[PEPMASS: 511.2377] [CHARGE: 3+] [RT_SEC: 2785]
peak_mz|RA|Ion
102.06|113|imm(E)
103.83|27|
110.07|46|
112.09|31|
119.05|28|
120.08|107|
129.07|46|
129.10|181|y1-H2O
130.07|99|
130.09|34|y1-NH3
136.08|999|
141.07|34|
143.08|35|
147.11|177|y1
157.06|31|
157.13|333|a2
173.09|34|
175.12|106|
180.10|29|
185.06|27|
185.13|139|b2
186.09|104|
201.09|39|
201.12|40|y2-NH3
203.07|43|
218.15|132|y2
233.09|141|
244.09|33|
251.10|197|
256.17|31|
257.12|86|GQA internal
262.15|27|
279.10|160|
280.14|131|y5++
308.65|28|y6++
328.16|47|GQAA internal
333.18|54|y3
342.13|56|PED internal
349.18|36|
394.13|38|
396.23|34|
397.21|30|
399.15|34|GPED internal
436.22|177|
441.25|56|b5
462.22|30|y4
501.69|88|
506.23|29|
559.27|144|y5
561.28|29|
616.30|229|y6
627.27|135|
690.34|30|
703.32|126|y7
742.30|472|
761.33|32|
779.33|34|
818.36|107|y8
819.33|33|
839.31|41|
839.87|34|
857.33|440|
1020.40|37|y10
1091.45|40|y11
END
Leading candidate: ALGQAASDN[Deamidated]SGPEDAK [0.99]
Modifications: deamidation on N9 | Formula: C61H98N18O28 | Mass error: +7.5 ppm | Precursor neutral mass: 1530.691 Da | Residues whose order the peaks leave open: A1-L2, G3-A5, S7-D8

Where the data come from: The sample under study is from Homo sapiens. Sample conditions: material: colorectal tissue, microdissected cells (FFPE); clinical group: adenoma. Protein digestion was performed with trypsin. The data were collected using HCD fragmentation.